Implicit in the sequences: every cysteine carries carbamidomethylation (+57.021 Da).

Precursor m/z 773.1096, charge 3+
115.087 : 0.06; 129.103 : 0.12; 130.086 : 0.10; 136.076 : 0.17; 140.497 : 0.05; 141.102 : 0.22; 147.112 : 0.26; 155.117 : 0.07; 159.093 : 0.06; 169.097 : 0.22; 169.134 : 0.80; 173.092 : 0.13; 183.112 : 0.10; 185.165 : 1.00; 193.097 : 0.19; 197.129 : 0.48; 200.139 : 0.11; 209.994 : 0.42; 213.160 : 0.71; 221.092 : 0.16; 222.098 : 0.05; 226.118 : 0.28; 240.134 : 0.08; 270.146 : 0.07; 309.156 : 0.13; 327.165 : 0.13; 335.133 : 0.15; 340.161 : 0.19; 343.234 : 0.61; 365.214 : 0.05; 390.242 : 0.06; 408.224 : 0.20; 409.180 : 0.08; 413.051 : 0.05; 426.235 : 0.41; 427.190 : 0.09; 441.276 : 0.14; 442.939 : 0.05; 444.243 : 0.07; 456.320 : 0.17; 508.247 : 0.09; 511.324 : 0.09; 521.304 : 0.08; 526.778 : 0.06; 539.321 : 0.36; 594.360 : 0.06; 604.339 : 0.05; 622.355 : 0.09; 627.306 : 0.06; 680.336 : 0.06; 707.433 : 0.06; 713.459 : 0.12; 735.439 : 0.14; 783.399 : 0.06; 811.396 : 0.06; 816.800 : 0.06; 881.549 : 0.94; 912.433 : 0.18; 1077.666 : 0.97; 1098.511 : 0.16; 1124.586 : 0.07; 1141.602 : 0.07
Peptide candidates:
* IVSGSPQNSVTAVPVPAGTVIPVK (0.90)
Modifications: none | Calculated mass: 2316.3053 Da | Error: +0.7 ppm | Share of listed intensity explained: 70% | Backbone bonds with an ion: 10 of 23 | Protein match: CREA signal peptide protein (H16_B1237, Q0K1U7) | Location: 137-160 | Observed mass: 2316.307 Da | Order not fixed by the main ion series: I1-V2, S3-S5, P6-N8, S9-A12, P14-V15, P16-A17, G18-V20, P22-V23
Assignments:
ion	m/z
a2	185.165
y11	1077.666
y9	881.549
int. VP-CO	169.134
b2	213.160
y3	343.234
int. VP	197.129
b5-H2O	426.235
int. PAGTVI	539.321
int. PQ	226.118
y1	147.112
int. PA-CO	141.102
int. PA	169.097
int. PQN	340.161
y4	456.320
y9++	441.276
int. TA	173.092
int. PAGT	327.165
y7	713.459
y1-H2O	129.103
y1-NH3	130.086
int. SPQN	427.190
b5	444.243
b12	1141.602
int. PQNSVT	627.306
b8	783.399

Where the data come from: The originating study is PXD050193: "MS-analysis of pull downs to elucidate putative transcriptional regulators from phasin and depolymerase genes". Sample from Cupriavidus necator H16. For digestion, trypsin was used. Analysis was carried out on Q Exactive HF. Charge deconvolution was applied to those fragments whose charge was readable.